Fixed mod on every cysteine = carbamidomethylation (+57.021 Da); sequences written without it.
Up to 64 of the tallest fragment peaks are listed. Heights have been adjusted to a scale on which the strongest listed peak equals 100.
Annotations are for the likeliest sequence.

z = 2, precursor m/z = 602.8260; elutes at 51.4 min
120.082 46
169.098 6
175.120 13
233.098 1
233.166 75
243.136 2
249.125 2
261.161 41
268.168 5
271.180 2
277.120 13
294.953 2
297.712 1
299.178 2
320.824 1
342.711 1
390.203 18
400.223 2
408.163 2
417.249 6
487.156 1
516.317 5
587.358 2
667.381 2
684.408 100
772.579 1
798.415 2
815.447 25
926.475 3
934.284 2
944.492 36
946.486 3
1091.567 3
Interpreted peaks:
y(1)	175.120
y(3)	417.249
y(4)	516.317
y(5)	587.358
y(6)	684.408
y(6)^2	342.711
y(7)	815.447
y(8)	944.492
y(9)	1091.567
b(2)	261.161
b(3)	390.203
y(3)-NH3	400.223
y(6)-NH3	667.381
y(7)-NH3	798.415
y(8)-H2O	926.475
a(2)	233.166
int. PA	169.098
int. LE	243.136
int. FE-CO	249.125
int. PAV	268.168
int. FE	277.120
int. FEM	408.163
immonium F	120.082
Best hit: LFEMPAVLER 99%
Calculated monoisotopic mass: 1203.6322 Da; Explained intensity: 96%; Protein match: GTP-binding protein 8 (GTPBP8, Q8N3Z3); Species: Homo sapiens; Neutral mass: 1203.637 Da

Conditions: The sample under study is from Homo sapiens. The protein sample was treated with trypsin for digestion. The spectra were recorded with HCD fragmentation.